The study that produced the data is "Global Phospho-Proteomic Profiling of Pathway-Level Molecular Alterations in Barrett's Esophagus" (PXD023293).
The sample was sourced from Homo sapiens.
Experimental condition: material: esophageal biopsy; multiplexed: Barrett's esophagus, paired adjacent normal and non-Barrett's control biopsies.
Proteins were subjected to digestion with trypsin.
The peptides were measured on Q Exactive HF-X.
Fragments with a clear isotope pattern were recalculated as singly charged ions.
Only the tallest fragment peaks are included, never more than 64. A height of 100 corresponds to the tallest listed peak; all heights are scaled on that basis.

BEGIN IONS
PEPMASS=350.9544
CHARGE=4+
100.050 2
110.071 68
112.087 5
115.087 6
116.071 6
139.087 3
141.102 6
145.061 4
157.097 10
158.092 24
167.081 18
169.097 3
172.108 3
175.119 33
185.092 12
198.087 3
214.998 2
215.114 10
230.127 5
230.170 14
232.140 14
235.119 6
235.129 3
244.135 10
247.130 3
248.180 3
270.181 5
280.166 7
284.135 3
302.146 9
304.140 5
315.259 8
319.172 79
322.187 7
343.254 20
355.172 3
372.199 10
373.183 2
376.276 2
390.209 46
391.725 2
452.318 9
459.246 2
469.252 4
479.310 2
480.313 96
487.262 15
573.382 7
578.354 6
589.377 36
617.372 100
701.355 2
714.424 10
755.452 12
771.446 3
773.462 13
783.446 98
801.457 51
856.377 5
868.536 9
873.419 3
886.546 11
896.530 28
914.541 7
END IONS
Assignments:
ion	m/z
y1 +R	175.119
y2 +G	232.140
y3 +S	319.172
y4 +A	390.209
y5 +P	487.262
y5++	244.135
b1 +[+229.1629]-I	343.254
b2 +H	480.313
b3 +H	617.372
b4 +P	714.424
b5 +S	801.457
b6 +L	914.541
y1-NH3	158.092
y2-NH3	215.114
y3-NH3	302.146
y4-H2O	372.199
y4-NH3	373.183
y5-H2O	469.252
y5-H2O++	235.129
b5-H2O	783.446
b6-H2O	896.530
a1	315.259
a2	452.318
a3	589.377
a5	773.462
a6	886.546
int PA-CO	141.102
int SG	145.061
int PS-CO	157.097
int PS-H2O	167.081
int PA	169.097
int PS	185.092
int HP	235.119
imm. H	110.071
imm. R-NH3	112.087
cleaved tag	230.170
Best hit: [+229.1629]-IHHPSLPASGR
Probability correct: 99%
Lower-ranked matches: none in contention
Elemental formula: C59[13C]4H102N19[15N]O16 | Calculated monoisotopic mass: 1399.7887 Da | Precursor mass error: -0.2 ppm | Intensity explained: 88% | Bonds covered: 10 of 10 | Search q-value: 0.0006 | Protein: Tapasin (TAPBP, O15533) | Position in protein: 384-394